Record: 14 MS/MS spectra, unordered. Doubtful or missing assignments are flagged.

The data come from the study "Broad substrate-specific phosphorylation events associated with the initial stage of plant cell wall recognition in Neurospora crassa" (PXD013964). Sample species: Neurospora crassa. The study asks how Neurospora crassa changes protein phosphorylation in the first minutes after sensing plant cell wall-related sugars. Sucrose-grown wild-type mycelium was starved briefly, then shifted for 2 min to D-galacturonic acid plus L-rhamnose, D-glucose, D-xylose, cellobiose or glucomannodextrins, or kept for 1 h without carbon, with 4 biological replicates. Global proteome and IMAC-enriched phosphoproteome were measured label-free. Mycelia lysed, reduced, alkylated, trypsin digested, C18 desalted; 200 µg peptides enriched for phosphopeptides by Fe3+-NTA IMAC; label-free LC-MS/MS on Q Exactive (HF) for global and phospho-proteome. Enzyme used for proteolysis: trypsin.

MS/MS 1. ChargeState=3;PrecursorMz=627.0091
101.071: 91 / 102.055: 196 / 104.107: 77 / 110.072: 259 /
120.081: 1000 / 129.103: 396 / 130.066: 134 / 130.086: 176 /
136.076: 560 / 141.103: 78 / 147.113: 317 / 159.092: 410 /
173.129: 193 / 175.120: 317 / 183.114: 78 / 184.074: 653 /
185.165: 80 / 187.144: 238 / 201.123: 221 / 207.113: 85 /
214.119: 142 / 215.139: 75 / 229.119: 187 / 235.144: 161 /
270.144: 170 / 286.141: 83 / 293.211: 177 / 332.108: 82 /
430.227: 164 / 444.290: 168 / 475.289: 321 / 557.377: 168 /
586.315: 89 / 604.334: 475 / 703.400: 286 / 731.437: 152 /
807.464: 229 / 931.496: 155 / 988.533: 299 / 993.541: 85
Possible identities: {"ISSLAASFIGDLVESAGLK as its M+1 isotope": 0.90}
Calculated mass: 1877.0146 Da; Bonds covered: 6 of 18; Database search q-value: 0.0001; Source protein: Phosphoacetylglucosamine mutase (NCU07458, Q7SD48); Organism: Neurospora crassa; Precursor neutral mass: 1878.005 Da (M+1 peak)
Identified fragments:
y1+: 147.11
y5+: 475.29
y6+: 604.33
y7+: 703.40
y10+: 988.53
b2+: 201.12
y1-H2O+: 129.10
y1-NH3+: 130.09
y6-H2O+: 586.32
b2-H2O+: 183.11
b3-H2O+: 270.14
a2+: 173.13
internal-DL: 229.12
internal-IGD: 286.14
E immonium: 102.06
F immonium: 120.08

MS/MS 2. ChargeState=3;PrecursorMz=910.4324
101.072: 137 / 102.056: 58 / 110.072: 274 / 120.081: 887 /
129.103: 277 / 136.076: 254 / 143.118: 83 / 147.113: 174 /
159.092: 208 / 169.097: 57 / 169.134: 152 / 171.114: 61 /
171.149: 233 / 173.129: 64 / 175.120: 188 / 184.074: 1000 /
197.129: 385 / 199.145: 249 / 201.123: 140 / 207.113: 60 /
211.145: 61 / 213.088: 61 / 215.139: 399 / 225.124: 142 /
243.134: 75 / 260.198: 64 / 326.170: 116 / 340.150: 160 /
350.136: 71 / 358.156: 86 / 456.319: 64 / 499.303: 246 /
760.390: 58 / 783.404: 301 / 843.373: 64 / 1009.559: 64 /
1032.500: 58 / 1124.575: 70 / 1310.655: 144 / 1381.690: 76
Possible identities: {"ELDFGEWLGYHAWDLISSVTFSR as its M+1 isotope": 0.90}
Calculated mass: 2727.2969 Da; Bonds covered: 8 of 22; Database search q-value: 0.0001; Source protein: Benzoate 4-monooxygenase cytochrome P450 (NCU06327, V5IQ66); Organism: Neurospora crassa; Precursor neutral mass: 2728.275 Da (M+1 peak)
Identified fragments:
y1+: 175.12
y7+: 783.40
y9+: 1009.56
y10+: 1124.58
y11+: 1310.66
y12+: 1381.69
b2+: 243.13
b3+: 358.16
b2-H2O+: 225.12
b3-H2O+: 340.15
a1+: 102.06
a2+: 215.14
internal-IS: 201.12
H immonium: 110.07
F immonium: 120.08
Y immonium: 136.08
W immonium: 159.09

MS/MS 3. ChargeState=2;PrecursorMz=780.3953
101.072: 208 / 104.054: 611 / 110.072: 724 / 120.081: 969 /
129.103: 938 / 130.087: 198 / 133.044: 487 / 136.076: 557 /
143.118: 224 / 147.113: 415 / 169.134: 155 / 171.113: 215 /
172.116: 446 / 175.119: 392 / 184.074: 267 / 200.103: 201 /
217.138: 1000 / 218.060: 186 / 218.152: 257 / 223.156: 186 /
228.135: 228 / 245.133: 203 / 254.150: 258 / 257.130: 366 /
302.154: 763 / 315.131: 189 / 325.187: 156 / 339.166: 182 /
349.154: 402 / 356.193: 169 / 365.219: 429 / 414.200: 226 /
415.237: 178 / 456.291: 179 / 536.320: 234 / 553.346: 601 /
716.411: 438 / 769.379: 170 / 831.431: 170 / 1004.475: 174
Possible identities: {"VDAQVQQVALSAC[+57.0215]GL as its M+1 isotope": 0.60, "anything else": 0.40}
Precursor neutral mass: 1558.776 Da (M+1 peak)
Identified fragments:
y3+: 349.15
b4+: 414.20
b7+: 769.38
y2-H2O+: 171.11
Q immonium: 101.07
C(cam) immonium: 133.04

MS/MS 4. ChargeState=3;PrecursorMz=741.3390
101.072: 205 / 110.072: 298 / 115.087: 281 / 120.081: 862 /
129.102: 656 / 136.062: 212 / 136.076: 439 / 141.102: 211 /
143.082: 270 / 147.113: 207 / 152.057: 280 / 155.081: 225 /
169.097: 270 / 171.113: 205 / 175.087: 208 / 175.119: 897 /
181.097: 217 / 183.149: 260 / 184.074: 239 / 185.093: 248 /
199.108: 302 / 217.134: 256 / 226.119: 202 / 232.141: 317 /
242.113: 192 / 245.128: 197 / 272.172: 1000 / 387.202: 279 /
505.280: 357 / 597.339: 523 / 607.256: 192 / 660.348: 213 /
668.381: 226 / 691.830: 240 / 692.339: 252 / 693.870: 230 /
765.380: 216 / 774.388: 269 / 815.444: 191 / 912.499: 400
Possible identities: {"DAGPLS[+79.9663]AGSSSSDPPFAPIPDR as its M+1 isotope": 0.20, "DAGPLSAGSSSS[+79.9663]DPPFAPIPDR as its M+1 isotope": 0.20, "DAGPLSAGSSS[+79.9663]SDPPFAPIPDR as its M+1 isotope": 0.15, "DAGPLSAGS[+79.9663]SSSDPPFAPIPDR as its M+1 isotope": 0.15, "anything else": 0.30}
Same sequence; the site is what is uncertain.
Precursor neutral mass: 2220.995 Da (M+1 peak)
Identified fragments (best match):
y1+: 175.12
y3+: 387.20
y5+: 597.34
y6+: 668.38
y7+: 815.44
y8+: 912.50
y9++: 505.28
y15++: 765.38
internal-AGP: 226.12
F immonium: 120.08

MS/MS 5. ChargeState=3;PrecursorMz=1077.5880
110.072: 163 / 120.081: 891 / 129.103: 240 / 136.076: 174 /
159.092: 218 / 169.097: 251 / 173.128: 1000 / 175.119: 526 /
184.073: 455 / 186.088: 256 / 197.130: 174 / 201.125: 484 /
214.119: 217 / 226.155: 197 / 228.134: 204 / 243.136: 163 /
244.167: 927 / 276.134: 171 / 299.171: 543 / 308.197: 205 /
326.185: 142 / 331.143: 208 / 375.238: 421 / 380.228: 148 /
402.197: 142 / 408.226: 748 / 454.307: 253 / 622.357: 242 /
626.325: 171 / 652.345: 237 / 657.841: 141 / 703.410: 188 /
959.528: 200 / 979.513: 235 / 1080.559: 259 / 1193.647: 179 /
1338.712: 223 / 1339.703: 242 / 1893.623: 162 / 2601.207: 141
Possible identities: {"LTPGPGVPFPPLPVFQATGYLTFEQLSSLR as its M+1 isotope": 0.60, "anything else": 0.40}
Precursor neutral mass: 3229.742 Da (M+1 peak)
Identified fragments:
y1+: 175.12
y3+: 375.24
y6+: 703.41
y8+: 979.51
y9+: 1080.56
y10+: 1193.65
b7+: 622.36
y11-H2O+: 1338.71
y11-NH3+: 1339.70
b2-H2O+: 197.13
internal-PPL: 308.20
internal-PGPGV: 408.23
F immonium: 120.08
Y immonium: 136.08

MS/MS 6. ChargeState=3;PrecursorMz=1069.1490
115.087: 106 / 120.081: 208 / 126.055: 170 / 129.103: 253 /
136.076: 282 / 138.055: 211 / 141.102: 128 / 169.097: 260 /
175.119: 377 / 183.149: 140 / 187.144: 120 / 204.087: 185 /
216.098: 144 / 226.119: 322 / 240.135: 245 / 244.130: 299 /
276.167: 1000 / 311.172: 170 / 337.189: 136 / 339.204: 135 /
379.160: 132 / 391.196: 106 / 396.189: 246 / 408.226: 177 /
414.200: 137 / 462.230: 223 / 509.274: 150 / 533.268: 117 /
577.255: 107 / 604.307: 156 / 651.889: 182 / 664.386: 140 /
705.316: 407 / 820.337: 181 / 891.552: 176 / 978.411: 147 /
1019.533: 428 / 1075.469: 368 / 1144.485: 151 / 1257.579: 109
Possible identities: {"AATISTPLSASNGLDYASQLS[+79.9663]PSADGADADTR as its M+2 isotope": 0.85, "anything else": 0.15}
Calculated mass: 3202.4303 Da; Bonds covered: 10 of 31; Source protein: Protein transporter sec72 (NCU07658, Q7SAX4); Organism: Neurospora crassa; Precursor neutral mass: 3204.425 Da (M+2 peak)
Identified fragments:
y1+: 175.12
y2+: 276.17
y3+: 391.20
y4+: 462.23
y5+: 577.26
y7+: 705.32
y8+: 820.34
y10+: 978.41
y11+: 1075.47
b3+: 244.13
y12-H3PO4+: 1144.49
y13-H3PO4+: 1257.58
b3-H2O+: 226.12
b4-H2O+: 339.20
a2+: 115.09
internal-SQ: 216.10
Y immonium: 136.08

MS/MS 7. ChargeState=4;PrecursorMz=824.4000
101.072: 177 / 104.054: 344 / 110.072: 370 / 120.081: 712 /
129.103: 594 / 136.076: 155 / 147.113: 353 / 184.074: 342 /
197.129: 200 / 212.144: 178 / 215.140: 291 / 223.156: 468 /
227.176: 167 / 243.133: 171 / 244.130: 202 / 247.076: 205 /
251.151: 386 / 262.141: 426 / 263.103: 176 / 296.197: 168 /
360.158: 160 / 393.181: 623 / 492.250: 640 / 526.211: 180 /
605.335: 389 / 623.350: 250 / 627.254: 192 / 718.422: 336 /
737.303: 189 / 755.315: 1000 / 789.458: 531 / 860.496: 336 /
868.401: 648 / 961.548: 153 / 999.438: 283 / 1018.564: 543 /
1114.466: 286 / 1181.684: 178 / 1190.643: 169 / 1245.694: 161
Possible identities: {"HIC[+57.0215]DTQLMDFDALKDSQSGLGTAALIVMDK as its M+1 isotope": 0.90, "HIC[+57.0215]DTQLMDFDALKDSQ[+0.9840]SGLGTAALIVMDK": 0.10}
The extra dalton could be deamidation or an isotope peak.
Calculated mass: 3292.5778 Da; Bonds covered: 17 of 29; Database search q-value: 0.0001; Source protein: NADH-ubiquinone oxidoreductase 51 kDa subunit, mitochondrial (nuo-51, P24917); Organism: Neurospora crassa; Precursor neutral mass: 3293.571 Da (M+1 peak)
Identified fragments (best match):
y1+: 147.11
y2+: 262.14
y3+: 393.18
y4+: 492.25
y5+: 605.34
y6+: 718.42
y7+: 789.46
y8+: 860.50
y9+: 961.55
y10+: 1018.56
b2+: 251.15
b4+: 526.21
b5+: 627.25
b6+: 755.32
b7+: 868.40
b8+: 999.44
b9+: 1114.47
y1-H2O+: 129.10
y2-H2O+: 244.13
b6-H2O+: 737.30
a2+: 223.16
internal-LI: 227.18
internal-MD: 247.08
internal-DF: 263.10
internal-LMD: 360.16
Q immonium: 101.07
M immonium: 104.05
H immonium: 110.07
F immonium: 120.08

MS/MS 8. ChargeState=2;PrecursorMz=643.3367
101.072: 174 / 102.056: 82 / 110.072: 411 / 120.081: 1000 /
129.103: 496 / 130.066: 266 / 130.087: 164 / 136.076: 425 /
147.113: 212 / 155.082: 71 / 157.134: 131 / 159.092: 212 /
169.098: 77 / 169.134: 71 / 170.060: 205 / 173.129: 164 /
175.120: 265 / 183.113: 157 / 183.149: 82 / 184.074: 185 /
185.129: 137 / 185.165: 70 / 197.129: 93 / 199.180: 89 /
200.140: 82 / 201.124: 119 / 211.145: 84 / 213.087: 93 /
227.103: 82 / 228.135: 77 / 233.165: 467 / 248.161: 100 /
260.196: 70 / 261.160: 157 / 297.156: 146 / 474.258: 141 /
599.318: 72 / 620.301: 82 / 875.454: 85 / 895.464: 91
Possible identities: {"LFEPAQFASFK as its M+1 isotope": 0.70, "anything else": 0.30}
Precursor neutral mass: 1284.659 Da (M+1 peak)
Identified fragments:
y1+: 147.11
y5+: 599.32
y8+: 895.46
b2+: 261.16
y1-H2O+: 129.10
y1-NH3+: 130.09
a2+: 233.17
internal-PAQ: 297.16
Q immonium: 101.07
E immonium: 102.06
F immonium: 120.08

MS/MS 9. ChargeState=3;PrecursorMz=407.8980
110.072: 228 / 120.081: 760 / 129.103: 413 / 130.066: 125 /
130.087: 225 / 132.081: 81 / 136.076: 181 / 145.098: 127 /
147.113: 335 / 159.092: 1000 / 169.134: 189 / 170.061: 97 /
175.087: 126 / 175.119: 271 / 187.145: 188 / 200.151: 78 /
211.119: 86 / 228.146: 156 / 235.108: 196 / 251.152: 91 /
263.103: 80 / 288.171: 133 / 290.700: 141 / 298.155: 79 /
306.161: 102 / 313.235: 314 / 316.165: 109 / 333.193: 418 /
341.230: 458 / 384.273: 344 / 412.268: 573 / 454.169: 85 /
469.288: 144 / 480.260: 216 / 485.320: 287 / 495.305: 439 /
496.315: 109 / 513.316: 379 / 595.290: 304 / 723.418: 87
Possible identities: {"RAIATIDFWK as its M+1 isotope": 0.99}
Calculated mass: 1219.6713 Da; Bonds covered: 8 of 9; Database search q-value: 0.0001; Source protein: Transketolase (NCU01328, F5HDV2); Organism: Neurospora crassa; Precursor neutral mass: 1220.672 Da (M+1 peak)
Identified fragments:
y1+: 147.11
y2+: 333.19
y3+: 480.26
y4+: 595.29
b2+: 228.15
b3+: 341.23
b4+: 412.27
b5+: 513.32
y1-H2O+: 129.10
y1-NH3+: 130.09
y2-NH3+: 316.17
b2-NH3+: 211.12
b5-H2O+: 495.31
b7-H2O+: 723.42
a2+: 200.15
a3+: 313.24
a4+: 384.27
a5+: 485.32
internal-DF-CO: 235.11
internal-DF: 263.10
F immonium: 120.08
W immonium: 159.09

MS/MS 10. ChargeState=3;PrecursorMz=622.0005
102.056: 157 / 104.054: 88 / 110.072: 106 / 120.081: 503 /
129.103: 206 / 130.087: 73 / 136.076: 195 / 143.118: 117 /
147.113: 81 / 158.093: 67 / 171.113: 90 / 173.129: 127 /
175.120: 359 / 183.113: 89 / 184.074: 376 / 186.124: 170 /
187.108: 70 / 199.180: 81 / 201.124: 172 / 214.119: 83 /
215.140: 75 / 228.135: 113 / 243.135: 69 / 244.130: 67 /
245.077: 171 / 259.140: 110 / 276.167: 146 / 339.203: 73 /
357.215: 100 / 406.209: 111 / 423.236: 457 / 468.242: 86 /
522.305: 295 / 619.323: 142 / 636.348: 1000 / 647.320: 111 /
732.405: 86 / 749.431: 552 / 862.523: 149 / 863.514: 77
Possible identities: {"ISVGLEGTDELINVFTR as its M+1 isotope": 0.99}
Calculated mass: 1861.9785 Da; Bonds covered: 9 of 16; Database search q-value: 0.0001; Source protein: Cystathionine gamma-synthase (met-7, P38675); Organism: Neurospora crassa; Precursor neutral mass: 1862.980 Da (M+1 peak)
Identified fragments:
y1+: 175.12
y2+: 276.17
y3+: 423.24
y4+: 522.31
y5+: 636.35
y6+: 749.43
y7+: 862.52
b2+: 201.12
b4+: 357.22
y1-NH3+: 158.09
y2-NH3+: 259.14
y3-NH3+: 406.21
y5-NH3+: 619.32
y6-NH3+: 732.41
b2-H2O+: 183.11
b4-H2O+: 339.20
a2+: 173.13
internal-GL-CO: 143.12
internal-GL: 171.11
internal-NV-CO: 186.12
internal-SV: 187.11
internal-NV: 214.12
internal-LE-CO: 215.14
internal-IN: 228.14
internal-LE: 243.14
internal-SVG: 244.13
internal-DE: 245.08
E immonium: 102.06
F immonium: 120.08

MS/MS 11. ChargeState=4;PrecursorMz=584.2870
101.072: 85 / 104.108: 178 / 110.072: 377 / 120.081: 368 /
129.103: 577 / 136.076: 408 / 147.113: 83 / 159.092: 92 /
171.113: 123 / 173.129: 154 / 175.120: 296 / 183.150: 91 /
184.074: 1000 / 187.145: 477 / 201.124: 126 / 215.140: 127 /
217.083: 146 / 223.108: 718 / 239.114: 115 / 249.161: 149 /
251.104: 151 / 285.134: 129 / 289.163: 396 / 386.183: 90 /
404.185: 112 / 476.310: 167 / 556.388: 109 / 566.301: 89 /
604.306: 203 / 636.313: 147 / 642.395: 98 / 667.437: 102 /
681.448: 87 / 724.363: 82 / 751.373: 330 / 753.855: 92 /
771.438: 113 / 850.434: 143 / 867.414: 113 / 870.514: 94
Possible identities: {"SYITHFHPEQDKVFSLDNR as its M+1 isotope": 0.90}
Calculated mass: 2332.1236 Da; Bonds covered: 8 of 18; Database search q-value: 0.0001; Source protein: Pre-rRNA processing protein Tsr1 (NCU01503, Q1K5K8); Organism: Neurospora crassa; Precursor neutral mass: 2333.119 Da (M+1 peak)
Identified fragments:
y1+: 175.12
y2+: 289.16
y3+: 404.19
y5+: 604.31
y6+: 751.37
y7+: 850.43
y12++: 724.36
b2+: 251.10
y3-H2O+: 386.18
a2+: 223.11
internal-SL-CO: 173.13
internal-IT-CO: 187.15
internal-SL: 201.12
internal-IT: 215.14
internal-TH: 239.11
internal-HF: 285.13
Q immonium: 101.07
H immonium: 110.07
F immonium: 120.08
Y immonium: 136.08

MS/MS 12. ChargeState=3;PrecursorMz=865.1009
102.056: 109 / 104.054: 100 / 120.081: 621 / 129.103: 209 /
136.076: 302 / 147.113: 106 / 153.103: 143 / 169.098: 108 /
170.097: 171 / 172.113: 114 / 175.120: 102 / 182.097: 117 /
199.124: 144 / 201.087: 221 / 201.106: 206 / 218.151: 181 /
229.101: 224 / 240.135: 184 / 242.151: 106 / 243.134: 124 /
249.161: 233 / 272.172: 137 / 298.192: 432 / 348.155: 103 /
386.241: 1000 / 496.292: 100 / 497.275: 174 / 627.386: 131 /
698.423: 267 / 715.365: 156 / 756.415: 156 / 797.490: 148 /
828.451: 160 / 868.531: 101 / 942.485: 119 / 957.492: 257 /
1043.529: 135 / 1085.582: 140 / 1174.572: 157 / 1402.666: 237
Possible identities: {"AGSEKELIEFAEAMGC[+57.0215]AVALQPAAK as its M+2 isotope": 0.90}
Calculated mass: 2590.2771 Da; Bonds covered: 11 of 24; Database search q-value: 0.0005; Source protein: Pyruvate decarboxylase (cfp, P33287); Organism: Neurospora crassa; Precursor neutral mass: 2592.281 Da (M+2 peak)
Identified fragments:
y1+: 147.11
y2+: 218.15
y4+: 386.24
y6+: 627.39
y7+: 698.42
y8+: 797.49
y9+: 868.53
y11+: 1085.58
b7+: 715.37
b8+: 828.45
b9+: 957.49
y1-H2O+: 129.10
y5-NH3+: 497.28
internal-PA: 169.10
internal-AE: 201.09
internal-PAA: 240.14
internal-LQ: 242.15
internal-EL: 243.13
internal-EFA: 348.16
E immonium: 102.06
M immonium: 104.05
F immonium: 120.08

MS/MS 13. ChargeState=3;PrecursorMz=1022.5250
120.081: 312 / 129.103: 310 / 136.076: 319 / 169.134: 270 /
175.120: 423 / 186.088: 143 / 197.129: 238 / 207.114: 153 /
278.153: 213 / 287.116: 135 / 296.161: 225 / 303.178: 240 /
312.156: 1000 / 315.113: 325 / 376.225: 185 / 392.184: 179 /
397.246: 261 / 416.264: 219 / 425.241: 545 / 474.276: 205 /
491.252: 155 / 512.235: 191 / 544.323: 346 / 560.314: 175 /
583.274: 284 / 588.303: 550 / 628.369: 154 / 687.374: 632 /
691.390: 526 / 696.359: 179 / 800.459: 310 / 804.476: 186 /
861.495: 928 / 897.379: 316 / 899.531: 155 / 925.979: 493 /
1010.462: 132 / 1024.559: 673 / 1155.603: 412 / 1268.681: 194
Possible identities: {"IVPVDIYVPGC[+57.0215]PPTSEALMYGIFQLQR as its M+2 isotope": 0.98}
Calculated mass: 3062.5609 Da; Bonds covered: 13 of 26; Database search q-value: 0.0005; Source protein: NADH-ubiquinone oxidoreductase 19.3 kDa subunit, mitochondrial (G17A4.170, O47950); Organism: Neurospora crassa; Precursor neutral mass: 3064.553 Da (M+2 peak)
Identified fragments:
y1+: 175.12
y2+: 303.18
y3+: 416.26
y4+: 544.32
y5+: 691.39
y6+: 804.48
y7+: 861.50
y8+: 1024.56
y9+: 1155.60
y10+: 1268.68
y16++: 925.98
b7+: 800.46
b8+: 899.53
internal-VP-CO: 169.13
internal-VP: 197.13
internal-PPT-H2O: 278.15
internal-PPT: 296.16
internal-PVD: 312.16
internal-PGC[+57.0215]: 315.11
internal-IYV: 376.23
internal-DIY: 392.18
internal-PVDI: 425.24
internal-VDIY: 491.25
internal-PPTSE: 512.24
internal-PPTSEA: 583.27
internal-PVDIY: 588.30
internal-PVDIYV: 687.37
F immonium: 120.08
Y immonium: 136.08

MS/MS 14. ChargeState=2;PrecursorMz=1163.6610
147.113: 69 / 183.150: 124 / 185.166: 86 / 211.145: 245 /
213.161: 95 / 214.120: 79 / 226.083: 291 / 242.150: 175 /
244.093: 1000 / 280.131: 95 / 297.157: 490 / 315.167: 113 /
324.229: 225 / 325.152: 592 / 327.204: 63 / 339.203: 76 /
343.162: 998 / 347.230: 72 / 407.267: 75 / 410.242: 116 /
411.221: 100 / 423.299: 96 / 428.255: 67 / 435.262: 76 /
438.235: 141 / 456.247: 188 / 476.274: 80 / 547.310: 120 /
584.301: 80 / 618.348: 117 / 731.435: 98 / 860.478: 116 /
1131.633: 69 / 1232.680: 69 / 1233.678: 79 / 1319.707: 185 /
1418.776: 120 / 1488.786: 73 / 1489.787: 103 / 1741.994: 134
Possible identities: {"ENVLQPLLVSTSAIELAAETVK as its M+1 isotope": 0.99}
Calculated mass: 2324.2839 Da; Bonds covered: 15 of 21; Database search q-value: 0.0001; Source protein: T-complex protein 1 subunit delta (NCU02839, Q7RV38); Organism: Neurospora crassa; Precursor neutral mass: 2325.307 Da (M+1 peak)
Identified fragments:
y1+: 147.11
y3+: 347.23
y4+: 476.27
y5+: 547.31
y6+: 618.35
y7+: 731.44
y8+: 860.48
y11+: 1131.63
y12+: 1232.68
y13+: 1319.71
y14+: 1418.78
y17+: 1741.99
b2+: 244.09
b3+: 343.16
b4+: 456.25
b5+: 584.30
b2-H2O+: 226.08
b3-H2O+: 325.15
b4-H2O+: 438.24
a3+: 315.17
a4+: 428.26
internal-PL-CO: 183.15
internal-VL-CO: 185.17
internal-PL: 211.15
internal-VL: 213.16
internal-NV: 214.12
internal-LQ: 242.15
internal-PLL: 324.23
internal-NVL: 327.20
internal-LQP: 339.20
internal-PLLV: 423.30
y12+ 13C: 1233.68